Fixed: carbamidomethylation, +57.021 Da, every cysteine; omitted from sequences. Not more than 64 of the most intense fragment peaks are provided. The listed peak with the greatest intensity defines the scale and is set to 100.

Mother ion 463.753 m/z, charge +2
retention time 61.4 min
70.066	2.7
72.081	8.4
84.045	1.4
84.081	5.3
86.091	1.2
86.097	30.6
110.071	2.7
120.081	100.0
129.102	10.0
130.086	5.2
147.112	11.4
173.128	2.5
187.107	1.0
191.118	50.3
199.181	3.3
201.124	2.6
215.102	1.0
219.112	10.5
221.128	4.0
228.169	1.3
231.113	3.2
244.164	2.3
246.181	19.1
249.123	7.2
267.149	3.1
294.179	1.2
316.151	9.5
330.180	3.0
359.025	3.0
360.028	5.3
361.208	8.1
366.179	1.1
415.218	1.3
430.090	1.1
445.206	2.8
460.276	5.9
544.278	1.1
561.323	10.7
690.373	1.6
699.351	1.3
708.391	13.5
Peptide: AFFTVDVK
Estimated confidence: almost certain, 99%
Also possible: none in contention
PTMs: none
Chemical formula: C45H67N9O12
Monoisotopic mass: 925.4909 Da
Intensity explained: 81%
Bonds covered: 6 of 7
Residues the ladder does not order: A1-F2
Annotation:
* 72.081 = immonium V
* 84.081 = immonium K-NH3
* 120.081 = immonium F
* 129.102 = y1-H2O
* 130.086 = y1-NH3
* 147.112 = y1
* 173.128 = int TV-CO
* 187.107 = int VD-CO
* 191.118 = a2
* 201.124 = int TV
* 215.102 = int VD
* 219.112 = b2
* 221.128 = int FT-CO
* 228.169 = y2-H2O
* 231.113 = int FT-H2O
* 246.181 = y2
* 249.123 = int FT
* 316.151 = int TVD
* 361.208 = y3
* 366.179 = b3
* 415.218 = int TVDV
* 460.276 = y4
* 561.323 = y5
* 708.391 = y6

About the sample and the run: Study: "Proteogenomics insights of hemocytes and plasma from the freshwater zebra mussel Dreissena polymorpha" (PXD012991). The biological material was derived from Dreissena polymorpha. The protease used was trypsin. The instrument used was Q Exactive.